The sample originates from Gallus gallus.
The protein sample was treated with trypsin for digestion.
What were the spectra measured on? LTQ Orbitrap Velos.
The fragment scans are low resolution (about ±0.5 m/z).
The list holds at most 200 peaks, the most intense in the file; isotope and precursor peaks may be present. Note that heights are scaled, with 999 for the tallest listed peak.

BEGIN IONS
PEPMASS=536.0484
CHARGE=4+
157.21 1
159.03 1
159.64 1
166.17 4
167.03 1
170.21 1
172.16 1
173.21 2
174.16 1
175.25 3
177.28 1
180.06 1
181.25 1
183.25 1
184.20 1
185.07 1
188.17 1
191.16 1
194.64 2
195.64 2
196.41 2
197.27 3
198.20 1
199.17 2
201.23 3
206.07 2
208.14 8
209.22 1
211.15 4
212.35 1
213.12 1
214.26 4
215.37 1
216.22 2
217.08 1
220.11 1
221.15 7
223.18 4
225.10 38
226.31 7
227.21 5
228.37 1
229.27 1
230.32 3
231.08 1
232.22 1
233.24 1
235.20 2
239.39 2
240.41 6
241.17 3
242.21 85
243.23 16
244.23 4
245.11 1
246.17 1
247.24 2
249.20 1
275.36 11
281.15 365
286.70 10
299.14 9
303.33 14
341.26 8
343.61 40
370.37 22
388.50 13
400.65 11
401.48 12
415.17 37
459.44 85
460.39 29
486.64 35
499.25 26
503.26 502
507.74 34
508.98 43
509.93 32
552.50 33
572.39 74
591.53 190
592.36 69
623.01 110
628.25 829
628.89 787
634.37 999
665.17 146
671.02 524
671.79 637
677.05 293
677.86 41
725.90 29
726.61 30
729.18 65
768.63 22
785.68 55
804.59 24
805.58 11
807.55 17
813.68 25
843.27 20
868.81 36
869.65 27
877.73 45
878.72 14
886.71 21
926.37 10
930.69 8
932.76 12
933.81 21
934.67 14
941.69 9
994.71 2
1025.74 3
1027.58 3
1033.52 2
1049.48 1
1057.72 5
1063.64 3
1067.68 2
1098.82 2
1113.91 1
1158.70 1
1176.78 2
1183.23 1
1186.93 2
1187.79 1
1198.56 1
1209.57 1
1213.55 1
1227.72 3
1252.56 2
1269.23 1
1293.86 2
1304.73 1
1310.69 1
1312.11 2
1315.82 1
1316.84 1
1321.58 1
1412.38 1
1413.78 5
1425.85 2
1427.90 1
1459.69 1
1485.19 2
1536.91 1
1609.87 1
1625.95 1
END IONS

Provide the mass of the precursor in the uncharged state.
In daltons, 2140.164, from (m/z − 1.00728) × 4.

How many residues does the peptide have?
Residues: 18.

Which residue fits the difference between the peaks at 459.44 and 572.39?
Gap: 112.95 | Match: leucine or isoleucine (L/I) | Residue mass: 113.08

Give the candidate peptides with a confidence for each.
1) IQQSAYHKQQEDLLALKK (prob. 99%)

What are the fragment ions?
225.10 → b2-NH3
242.21 → b2
343.61 → y6²⁺
459.44 → y4
460.39 → y4 isotope
572.39 → y5
591.53 → y15³⁺
623.01 → b16³⁺
628.25 → y16-H2O³⁺
634.37 → y16³⁺
671.79 → b11²⁺
677.05 → y17³⁺
725.90 → y12²⁺
729.18 → b12²⁺
785.68 → b13²⁺
843.27 → y14²⁺
886.71 → y15²⁺

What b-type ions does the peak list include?
b2, b11, b12, b13 and b16.

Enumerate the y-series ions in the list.
y4, y5, y6, y12, y14, y15, y16 and y17.